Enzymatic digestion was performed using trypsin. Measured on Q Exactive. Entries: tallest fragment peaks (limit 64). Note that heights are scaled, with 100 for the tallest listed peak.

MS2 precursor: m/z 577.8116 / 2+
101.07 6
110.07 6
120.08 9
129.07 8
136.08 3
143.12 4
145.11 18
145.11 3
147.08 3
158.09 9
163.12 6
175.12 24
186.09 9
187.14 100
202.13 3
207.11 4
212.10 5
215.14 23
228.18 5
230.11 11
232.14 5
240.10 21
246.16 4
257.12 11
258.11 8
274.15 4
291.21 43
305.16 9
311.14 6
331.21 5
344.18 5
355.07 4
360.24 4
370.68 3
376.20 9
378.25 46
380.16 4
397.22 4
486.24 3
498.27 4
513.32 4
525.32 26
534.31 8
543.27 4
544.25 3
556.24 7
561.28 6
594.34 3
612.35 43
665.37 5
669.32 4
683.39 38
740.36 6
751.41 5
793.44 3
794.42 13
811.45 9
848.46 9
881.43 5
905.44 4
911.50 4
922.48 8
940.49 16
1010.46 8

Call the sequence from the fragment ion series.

The precursor, m/z 577.8116 with charge state 2+, has neutral mass 1153.609 Da.

Reading the y ions from the C-terminus, with water plus a proton (19.018) as the start:
y1 291.21: +272.19 = K(+144.10)
y2 378.25: +87.04 = S
y3 525.32: +147.07 = F
y4 612.35: +87.03 = S
y5 683.39: +71.04 = A
y6 811.45: +128.06 = Q
y7 940.49: +129.04 = E
Spacing between the final y ion and MH+: 214.13 = possibly L/I + T (order not shown)

b ladder, read from the N-terminal end, beginning with a proton (1.007):
b2 215.14: +214.13 = possibly L/I + T (order not shown)
b3 344.18: +129.04 = E

Together the steps give [gap 214.13]EQASFSK[iTRAQ4plex], with each open stretch written as its mass.

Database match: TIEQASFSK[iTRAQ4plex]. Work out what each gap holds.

TI accounts for the 214.13 gap (calc. 214.132).
Calculated mass 1153.610 Da; observed 1153.609 Da.

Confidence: 0.99
Identified fragments: 101.07: imm Q; 120.08: imm F; 145.11: whole tag; 187.14: a2; 215.14: b2; 230.11: internal-EQ-CO; 240.10: internal-EQ-H2O; 258.11: internal-EQ; 291.21: y1; 344.18: b3; 360.24: y2-H2O; 378.25: y2; 397.22: y6-H2O++; 525.32: y3; 594.34: y4-H2O; 612.35: y4; 665.37: y5-H2O; 683.39: y5; 793.44: y6-H2O; 794.42: y6-NH3; 811.45: y6; 922.48: y7-H2O; 940.49: y7